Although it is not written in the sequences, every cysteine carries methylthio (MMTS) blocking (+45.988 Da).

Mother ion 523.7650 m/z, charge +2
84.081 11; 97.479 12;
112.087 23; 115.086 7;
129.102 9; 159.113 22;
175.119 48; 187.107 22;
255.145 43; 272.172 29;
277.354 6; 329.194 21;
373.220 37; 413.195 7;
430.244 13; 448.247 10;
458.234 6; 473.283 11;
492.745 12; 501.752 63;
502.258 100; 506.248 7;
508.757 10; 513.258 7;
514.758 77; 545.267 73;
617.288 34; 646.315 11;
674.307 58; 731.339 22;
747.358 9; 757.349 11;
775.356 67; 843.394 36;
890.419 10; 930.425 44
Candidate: VSSRDETPR (0.99)
Modifications: none
Molecular formula: C41H71N15O17
Precursor error: +0.2 ppm
Taxon: Saccharomyces cerevisiae
Neutral mass: 1045.515 Da
Order not shown by the fragments: V1-S2, S3-R4
Matched peaks:
R-NH3 immonium 112.087
a2 159.113
y1 175.119
b2 187.107
y2-NH3 255.145
y2 272.172
y3 373.220
b4 430.244
y4 502.258
parent-H2O(2+) 514.758
b5 545.267
y5 617.288
a6 646.315
b6 674.307
a7 747.358
b7-H2O 757.349
b7 775.356
y7-NH3 843.394
y8-NH3 930.425

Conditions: Organism(s): Saccharomyces cerevisiae. Conditions of this sample: material: whole cell lysate, affinity pulldown eluate; medium: YPD; time: mid-exponential phase. Protease used: trypsin. Spectra from Q Exactive.